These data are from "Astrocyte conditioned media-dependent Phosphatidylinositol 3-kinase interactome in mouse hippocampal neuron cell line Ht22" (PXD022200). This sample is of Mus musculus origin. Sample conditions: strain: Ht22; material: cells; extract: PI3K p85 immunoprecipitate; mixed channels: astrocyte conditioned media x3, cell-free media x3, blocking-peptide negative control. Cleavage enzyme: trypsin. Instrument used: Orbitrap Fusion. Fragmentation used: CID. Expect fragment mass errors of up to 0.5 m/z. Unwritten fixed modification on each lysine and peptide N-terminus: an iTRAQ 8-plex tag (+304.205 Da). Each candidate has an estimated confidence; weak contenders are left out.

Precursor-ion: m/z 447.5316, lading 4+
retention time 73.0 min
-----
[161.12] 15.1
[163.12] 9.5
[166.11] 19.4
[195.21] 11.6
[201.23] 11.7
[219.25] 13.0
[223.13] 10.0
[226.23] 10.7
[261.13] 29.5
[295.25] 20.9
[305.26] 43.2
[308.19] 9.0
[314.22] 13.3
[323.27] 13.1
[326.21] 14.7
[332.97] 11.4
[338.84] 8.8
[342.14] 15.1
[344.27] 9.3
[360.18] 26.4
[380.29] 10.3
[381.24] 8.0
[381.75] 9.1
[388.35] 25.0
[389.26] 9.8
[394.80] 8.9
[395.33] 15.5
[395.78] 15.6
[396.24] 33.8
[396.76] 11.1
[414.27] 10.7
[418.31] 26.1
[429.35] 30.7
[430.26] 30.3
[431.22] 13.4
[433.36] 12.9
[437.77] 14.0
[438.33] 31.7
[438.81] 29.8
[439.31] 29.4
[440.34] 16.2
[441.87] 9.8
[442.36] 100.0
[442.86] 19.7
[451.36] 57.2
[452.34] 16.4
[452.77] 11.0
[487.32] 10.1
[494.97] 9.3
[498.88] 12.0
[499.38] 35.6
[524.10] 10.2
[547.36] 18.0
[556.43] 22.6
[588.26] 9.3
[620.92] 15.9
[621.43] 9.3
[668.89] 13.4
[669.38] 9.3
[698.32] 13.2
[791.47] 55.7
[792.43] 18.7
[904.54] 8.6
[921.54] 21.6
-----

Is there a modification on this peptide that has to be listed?
No, nothing to report.

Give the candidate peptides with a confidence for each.
LEEDLKK
How sure: 99%

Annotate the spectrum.
396.24 b4++ | 418.31 b1 | 442.36 y2++ | 451.36 y1 | 452.34 y1 iso1 | 452.77 b5++ | 547.36 b2 | 556.43 y4++ | 620.92 y5++ | 668.89 b6++ | 791.47 b4 | 792.43 b4 iso1 | 904.54 b5

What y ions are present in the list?
y1, y2, y4 and y5.